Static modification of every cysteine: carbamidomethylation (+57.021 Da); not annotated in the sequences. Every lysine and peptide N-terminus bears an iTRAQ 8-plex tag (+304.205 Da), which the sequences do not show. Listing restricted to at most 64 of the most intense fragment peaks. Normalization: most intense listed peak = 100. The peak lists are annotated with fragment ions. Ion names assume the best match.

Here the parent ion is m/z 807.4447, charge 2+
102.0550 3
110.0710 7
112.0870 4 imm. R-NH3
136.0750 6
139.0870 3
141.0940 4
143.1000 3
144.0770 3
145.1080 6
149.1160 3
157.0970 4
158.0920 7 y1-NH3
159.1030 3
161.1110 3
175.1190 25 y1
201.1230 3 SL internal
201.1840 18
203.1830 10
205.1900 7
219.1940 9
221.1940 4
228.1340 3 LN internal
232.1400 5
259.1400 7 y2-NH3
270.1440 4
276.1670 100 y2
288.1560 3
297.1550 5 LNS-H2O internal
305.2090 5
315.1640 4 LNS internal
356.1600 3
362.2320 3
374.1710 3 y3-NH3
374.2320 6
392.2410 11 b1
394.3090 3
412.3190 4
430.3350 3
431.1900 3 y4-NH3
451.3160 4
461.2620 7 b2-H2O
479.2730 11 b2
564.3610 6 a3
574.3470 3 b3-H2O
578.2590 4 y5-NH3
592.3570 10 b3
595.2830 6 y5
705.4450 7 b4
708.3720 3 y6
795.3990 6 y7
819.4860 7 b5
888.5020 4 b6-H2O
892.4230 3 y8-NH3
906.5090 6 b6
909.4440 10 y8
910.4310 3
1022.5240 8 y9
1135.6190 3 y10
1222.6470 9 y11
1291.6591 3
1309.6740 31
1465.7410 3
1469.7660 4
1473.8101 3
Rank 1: SSLLNSIFGDTR (near certain)
Mods: only the fixed ones | Calculated mass: 1612.8727 Da | Share of listed intensity explained: 61% | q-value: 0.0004 | Protein's organism: Phaeodactylum tricornutum | Neutral mass: 1612.875 Da

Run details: Organism(s): Phaeodactylum tricornutum. Sample details: material: cells. enzyme=trypsin. The mass spectrometer was LTQ Orbitrap Velos.